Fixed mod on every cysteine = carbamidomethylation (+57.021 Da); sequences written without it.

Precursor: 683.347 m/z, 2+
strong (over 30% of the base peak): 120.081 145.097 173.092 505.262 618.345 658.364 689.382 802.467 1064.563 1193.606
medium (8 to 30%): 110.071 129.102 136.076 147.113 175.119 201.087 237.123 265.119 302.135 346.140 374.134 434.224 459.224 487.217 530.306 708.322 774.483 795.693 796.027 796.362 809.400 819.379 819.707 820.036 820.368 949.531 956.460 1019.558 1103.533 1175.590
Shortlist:
  TAEN[Deamidated]FIALATGEK (99%)
Formula: C60H96N14O22; Theoretical neutral mass: 1364.6824 Da; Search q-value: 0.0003; Neutral mass: 1364.679 Da
Fragment matches:
173.092  b2
689.382  y7
145.097  a2
802.467  y8
1064.563  y10
1193.606  y11
120.081  immonium F
618.345  y6
505.262  y5
949.531  y9
434.224  y4
302.135  b3
129.102  y1-H2O
147.113  y1
1175.590  y11-H2O
201.087  int. AE

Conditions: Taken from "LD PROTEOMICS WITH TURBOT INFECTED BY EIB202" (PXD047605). The sample under study is from Scophthalmus maximus. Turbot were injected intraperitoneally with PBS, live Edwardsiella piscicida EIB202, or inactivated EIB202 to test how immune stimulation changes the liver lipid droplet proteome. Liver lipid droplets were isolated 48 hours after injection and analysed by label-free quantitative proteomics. Sample conditions: material: liver lipid droplets; time: 48 hours post-injection; treatment: PBS injection (control). Peptides were generated by digestion with trypsin. MS2 spectra: HCD, acquired on Q Exactive HF.